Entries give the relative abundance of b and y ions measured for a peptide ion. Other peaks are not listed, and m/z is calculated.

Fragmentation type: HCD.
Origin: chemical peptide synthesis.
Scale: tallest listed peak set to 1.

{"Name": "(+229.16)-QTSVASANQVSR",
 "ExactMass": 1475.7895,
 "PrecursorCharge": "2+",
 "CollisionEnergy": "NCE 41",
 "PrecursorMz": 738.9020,
 "productMz": [175.119, 262.151, 358.229, 361.219, 459.276, 489.278, 546.308, 603.321, 645.377, 674.358, 716.414, 761.390, 803.446, 832.427, 874.483, 931.496, 988.526, 1018.528, 1116.585, 1119.575],
 "intensity": [0.83, 0.22, 1.00, 0.13, 0.39, 0.16, 0.71, 0.12, 0.71, 0.14, 0.79, 0.30, 0.58, 0.55, 0.36, 0.28, 0.42, 0.54, 0.18, 0.87],
 "ann": ["y(1)", "y(2)", "b(1)", "y(3)", "b(2)", "y(4)", "b(3)", "y(5)", "b(4)", "y(6)", "b(5)", "y(7)", "b(6)", "y(8)", "b(7)", "y(9)", "b(8)", "y(10)", "b(9)", "y(11)"]}

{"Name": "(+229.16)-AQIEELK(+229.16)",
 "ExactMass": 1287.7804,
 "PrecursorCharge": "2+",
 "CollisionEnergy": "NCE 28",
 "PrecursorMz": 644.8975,
 "productMz": [301.207, 376.276, 429.266, 489.360, 542.350, 618.402, 671.393, 747.445, 800.435, 860.529, 913.519, 988.588],
 "intensity": [0.84, 1.00, 0.84, 0.87, 0.54, 0.70, 0.69, 0.85, 0.70, 0.54, 0.42, 0.37],
 "ann": ["b(1)", "y(1)", "b(2)", "y(2)", "b(3)", "y(3)", "b(4)", "y(4)", "b(5)", "y(5)", "b(6)", "y(6)"]}

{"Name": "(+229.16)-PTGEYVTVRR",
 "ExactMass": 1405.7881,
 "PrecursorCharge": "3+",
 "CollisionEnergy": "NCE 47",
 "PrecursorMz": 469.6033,
 "productMz": [175.119, 215.648, 266.172, 315.706, 327.223, 331.220, 397.238, 428.271, 430.288, 485.292, 490.270, 531.336, 540.793, 614.335, 630.405, 777.398, 876.466, 1080.580],
 "intensity": [1.00, 0.02, 0.04, 0.03, 0.01, 0.04, 0.06, 0.18, 0.04, 0.35, 0.02, 0.08, 0.02, 0.54, 0.03, 0.09, 0.01, 0.01],
 "ann": ["y(1)", "y(3)(2+)", "y(4)(2+)", "y(5)(2+)", "b(1)", "y(2)", "y(6)(2+)", "b(2)", "y(3)", "b(3)", "y(8)(2+)", "y(4)", "y(9)(2+)", "b(4)", "y(5)", "b(5)", "b(6)", "y(9)"]}

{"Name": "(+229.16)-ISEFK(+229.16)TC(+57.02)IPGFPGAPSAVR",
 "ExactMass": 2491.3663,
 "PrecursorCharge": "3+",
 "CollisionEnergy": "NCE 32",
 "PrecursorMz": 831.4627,
 "productMz": [175.119, 274.187, 343.254, 345.224, 377.714, 430.286, 451.248, 528.285, 529.309, 532.331, 559.329, 582.855, 600.346, 657.368, 662.870, 719.412, 754.421, 767.939, 796.450, 869.984, 893.995, 901.489, 947.021, 958.510, 967.530, 982.539, 1032.051, 1055.563, 1063.655, 1075.567, 1159.635, 1168.647, 1328.678, 1429.726, 1437.818],
 "intensity": [0.17, 0.01, 0.16, 0.01, 0.06, 0.04, 0.02, 0.07, 0.08, 0.11, 0.07, 0.08, 0.02, 0.04, 0.80, 1.00, 0.45, 0.03, 0.17, 0.28, 0.03, 0.04, 0.05, 0.08, 0.05, 0.09, 0.02, 0.66, 0.01, 0.11, 0.04, 0.37, 0.02, 0.02, 0.04],
 "ann": ["y(1)", "y(2)", "b(1)", "y(3)", "y(8)(2+)", "b(2)", "y(9)(2+)", "y(11)(2+)", "y(5)", "b(5)(2+)", "b(3)", "b(6)(2+)", "y(6)", "y(7)", "b(7)(2+)", "b(8)(2+)", "y(8)", "b(9)(2+)", "b(10)(2+)", "b(11)(2+)", "y(15)(2+)", "y(9)", "b(13)(2+)", "y(10)", "y(16)(2+)", "b(14)(2+)", "y(17)(2+)", "y(11)", "b(5)", "y(18)(2+)", "b(18)(2+)", "y(12)", "y(13)", "y(14)", "b(8)"]}